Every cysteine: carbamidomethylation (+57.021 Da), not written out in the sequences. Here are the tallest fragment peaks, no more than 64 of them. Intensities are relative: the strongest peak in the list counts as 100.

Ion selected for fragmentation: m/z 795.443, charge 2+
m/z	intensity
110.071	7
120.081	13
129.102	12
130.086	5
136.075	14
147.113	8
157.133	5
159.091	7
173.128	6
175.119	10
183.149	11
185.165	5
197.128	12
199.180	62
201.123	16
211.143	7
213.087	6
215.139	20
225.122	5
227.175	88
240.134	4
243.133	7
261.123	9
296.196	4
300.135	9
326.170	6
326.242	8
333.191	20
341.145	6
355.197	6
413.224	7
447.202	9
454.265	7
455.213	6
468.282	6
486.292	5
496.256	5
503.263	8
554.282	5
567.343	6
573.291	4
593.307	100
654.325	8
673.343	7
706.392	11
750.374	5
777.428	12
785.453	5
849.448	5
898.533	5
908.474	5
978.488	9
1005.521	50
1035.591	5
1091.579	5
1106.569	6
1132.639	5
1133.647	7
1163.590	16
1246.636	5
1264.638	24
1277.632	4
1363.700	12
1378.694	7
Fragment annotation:
- 147.113: y(1)
- 333.191: y(2)
- 496.256: y(3)
- 593.307: y(4)
- 706.392: y(5)
- 777.428: y(6)
- 908.474: y(7)
- 1005.521: y(8)
- 503.263: y(8)++
- 1106.569: y(9)
- 1163.590: y(10)
- 1264.638: y(11)
- 1363.700: y(12)
- 227.175: b(2)
- 326.242: b(3)
- 129.102: y(1)-H2O
- 130.086: y(1)-NH3
- 573.291: y(10)-H2O++
- 1246.636: y(11)-H2O
- 199.180: a(2)
- 173.128: int(VT-CO)
- 183.149: int(LP-CO)
- 201.123: int(VT)
- 211.143: int(LP)
- 261.123: int(PY)
- 300.135: int(PMA)
- 413.224: int(PMAL)
- 447.202: int(PYW)
- 136.075: Y immonium
- 159.091: W immonium
Proposed peptide: ILVTGTPMALPYWK (high, 99%)
Modified residues: none
Elemental formula: C77H120N16O18S
Monoisotopic mass: 1588.8687 Da
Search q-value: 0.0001

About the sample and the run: Taxonomy: Moorella thermoacetica ATCC 39073. Conditions of this sample: strain: ATCC 39073; material: spores; treatment: sporulation at 55 °C; medium: meat liver agar; extract: total spore protein extract. Enzyme used for proteolysis: trypsin. Acquisition details: instrument Exactive Plus, fragmentation HCD.